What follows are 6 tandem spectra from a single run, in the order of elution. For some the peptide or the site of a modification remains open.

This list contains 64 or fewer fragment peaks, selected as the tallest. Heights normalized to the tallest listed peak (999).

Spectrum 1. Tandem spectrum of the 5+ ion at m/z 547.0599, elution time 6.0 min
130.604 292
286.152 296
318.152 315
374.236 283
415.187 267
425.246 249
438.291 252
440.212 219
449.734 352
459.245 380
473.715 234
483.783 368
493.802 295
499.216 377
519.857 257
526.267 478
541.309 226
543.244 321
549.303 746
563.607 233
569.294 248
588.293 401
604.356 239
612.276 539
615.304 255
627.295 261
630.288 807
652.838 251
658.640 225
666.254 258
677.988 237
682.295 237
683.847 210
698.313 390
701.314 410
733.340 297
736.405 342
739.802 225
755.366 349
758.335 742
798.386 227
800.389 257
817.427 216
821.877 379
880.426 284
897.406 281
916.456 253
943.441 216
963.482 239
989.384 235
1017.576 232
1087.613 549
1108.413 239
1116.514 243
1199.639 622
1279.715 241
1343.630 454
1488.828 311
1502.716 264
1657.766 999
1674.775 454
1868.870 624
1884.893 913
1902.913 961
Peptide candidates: none found
Neutral mass: 2730.263 Da

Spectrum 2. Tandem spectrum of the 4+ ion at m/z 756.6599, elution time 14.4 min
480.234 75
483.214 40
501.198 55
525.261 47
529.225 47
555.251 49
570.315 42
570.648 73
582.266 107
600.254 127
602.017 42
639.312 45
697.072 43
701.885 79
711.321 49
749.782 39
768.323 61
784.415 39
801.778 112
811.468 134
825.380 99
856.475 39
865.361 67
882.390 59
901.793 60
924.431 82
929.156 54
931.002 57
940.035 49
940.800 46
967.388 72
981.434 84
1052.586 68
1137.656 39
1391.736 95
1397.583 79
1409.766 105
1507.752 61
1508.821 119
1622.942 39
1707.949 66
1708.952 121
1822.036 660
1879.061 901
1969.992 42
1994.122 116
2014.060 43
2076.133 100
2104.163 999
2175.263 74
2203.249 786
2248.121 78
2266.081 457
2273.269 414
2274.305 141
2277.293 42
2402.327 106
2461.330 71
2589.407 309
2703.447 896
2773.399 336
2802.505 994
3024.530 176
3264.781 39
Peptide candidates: unknown
Neutral mass: 3022.610 Da

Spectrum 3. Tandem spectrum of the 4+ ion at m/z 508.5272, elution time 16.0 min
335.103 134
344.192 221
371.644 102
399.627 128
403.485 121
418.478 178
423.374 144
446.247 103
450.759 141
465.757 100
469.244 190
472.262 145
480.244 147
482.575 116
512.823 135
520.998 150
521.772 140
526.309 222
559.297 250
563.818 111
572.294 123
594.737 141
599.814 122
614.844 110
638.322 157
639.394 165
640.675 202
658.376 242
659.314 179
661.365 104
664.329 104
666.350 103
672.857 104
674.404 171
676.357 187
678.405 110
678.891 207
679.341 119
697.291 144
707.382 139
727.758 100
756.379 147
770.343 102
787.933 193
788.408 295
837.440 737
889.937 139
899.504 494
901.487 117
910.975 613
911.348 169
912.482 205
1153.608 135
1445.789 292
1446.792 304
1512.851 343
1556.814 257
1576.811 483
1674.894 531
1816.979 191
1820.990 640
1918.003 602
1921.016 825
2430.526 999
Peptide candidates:
  IPFVEMKMRPYIHRLT 98%
Bond coverage: 8 of 15; Neutral mass: 2030.080 Da
Peak labels: b8-NH3(2+) at 480.244; y4 at 526.309; y5 at 639.394; y12(2+) at 787.933; y13(2+) at 837.440; y7 at 899.504; y14(2+) at 910.975; y11 at 1445.789; y11 13C at 1446.792; y12-H2O at 1556.814; y14 at 1820.990; y15 at 1918.003

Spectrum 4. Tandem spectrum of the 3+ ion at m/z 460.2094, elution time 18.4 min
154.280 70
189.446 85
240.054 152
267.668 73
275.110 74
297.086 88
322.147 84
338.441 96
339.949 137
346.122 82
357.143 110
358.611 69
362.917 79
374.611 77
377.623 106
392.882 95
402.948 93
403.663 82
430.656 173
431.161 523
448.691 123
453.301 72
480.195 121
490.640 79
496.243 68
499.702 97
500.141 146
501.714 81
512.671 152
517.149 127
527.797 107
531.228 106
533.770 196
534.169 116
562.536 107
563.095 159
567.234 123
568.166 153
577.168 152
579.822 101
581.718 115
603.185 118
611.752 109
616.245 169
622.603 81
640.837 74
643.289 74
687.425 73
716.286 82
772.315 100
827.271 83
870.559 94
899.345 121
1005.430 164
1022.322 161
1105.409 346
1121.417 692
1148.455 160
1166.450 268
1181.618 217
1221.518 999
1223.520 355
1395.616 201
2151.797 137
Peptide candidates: no reliable match
Neutral mass: 1377.606 Da

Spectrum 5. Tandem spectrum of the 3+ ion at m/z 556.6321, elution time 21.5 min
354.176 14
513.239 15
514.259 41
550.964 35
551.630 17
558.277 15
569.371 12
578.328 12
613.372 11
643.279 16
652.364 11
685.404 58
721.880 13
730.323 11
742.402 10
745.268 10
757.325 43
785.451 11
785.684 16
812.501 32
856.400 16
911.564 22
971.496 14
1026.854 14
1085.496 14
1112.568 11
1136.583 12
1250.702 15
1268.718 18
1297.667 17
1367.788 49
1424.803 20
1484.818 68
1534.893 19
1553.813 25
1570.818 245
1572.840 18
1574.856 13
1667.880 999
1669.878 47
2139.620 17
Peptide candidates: unknown
Neutral mass: 1666.874 Da

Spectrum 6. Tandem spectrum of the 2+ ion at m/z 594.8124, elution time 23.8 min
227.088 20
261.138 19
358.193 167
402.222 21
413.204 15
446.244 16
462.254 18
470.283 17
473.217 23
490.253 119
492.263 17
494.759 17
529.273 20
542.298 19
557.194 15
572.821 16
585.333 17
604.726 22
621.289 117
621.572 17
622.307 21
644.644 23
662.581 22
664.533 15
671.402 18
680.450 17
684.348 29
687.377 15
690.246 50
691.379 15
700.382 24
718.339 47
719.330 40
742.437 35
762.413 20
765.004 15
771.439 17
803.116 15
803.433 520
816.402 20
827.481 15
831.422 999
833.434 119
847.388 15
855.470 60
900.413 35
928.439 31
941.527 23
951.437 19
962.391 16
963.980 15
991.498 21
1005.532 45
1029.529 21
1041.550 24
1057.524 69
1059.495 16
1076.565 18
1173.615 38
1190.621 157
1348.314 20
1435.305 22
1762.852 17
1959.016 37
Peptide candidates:
  FWRMPIPEL 98%
Bond coverage: 8 of 8; Neutral mass: 1187.610 Da
Peak labels: y2 at 261.138; y3 at 358.193; a3 at 462.254; b3-NH3 at 473.217; b3 at 490.253; b8(2+) at 529.273; b4 at 621.289; b5 at 718.339; a6 at 803.433; b6 at 831.422; y7 at 855.470; a8 at 1029.529; y8 at 1041.550; b8 at 1057.524

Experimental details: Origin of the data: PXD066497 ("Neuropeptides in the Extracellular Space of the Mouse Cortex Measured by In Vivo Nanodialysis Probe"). Organism: Mus musculus. Dialysate: collected in capillaries, C18 ZipTip cleanup. Tissue: three-step extraction (water, acidified acetone, 0.25% formic acid). nanoElute C18 column (75 µm x 150 mm), 0.1% formic acid/acetonitrile gradient, timsTOF Pro, DDA-PASEF or PRM-PASEF. Digestion: none; peptides measured without protease treatment. Instrument | timsTOF Pro.